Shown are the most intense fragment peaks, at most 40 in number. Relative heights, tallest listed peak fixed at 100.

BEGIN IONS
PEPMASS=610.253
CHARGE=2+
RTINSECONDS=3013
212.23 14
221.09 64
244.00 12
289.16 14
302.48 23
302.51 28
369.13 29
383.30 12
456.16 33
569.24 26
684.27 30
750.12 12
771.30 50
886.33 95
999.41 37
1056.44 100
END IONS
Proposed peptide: YGLDSDLSC[Cysteinyl]K (highly likely, 90%)
Modifications: cysteinylation on C9 | Protein: Pigment epithelium-derived factor (SERPINF1, P36955) | Protein positions: 253-262 | Organism: Homo sapiens | Precursor neutral mass: 1218.491 Da | Residues whose order the peaks leave open: C9-K10
Ions assigned:
mz,ion
369.13,y2
456.16,y3
569.24,y4
684.27,y5
771.30,y6
886.33,y7
999.41,y8
1056.44,y9
221.09,b2

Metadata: Derived from Homo sapiens. Protease for the digest: trypsin. Note that fragmentation was by HCD.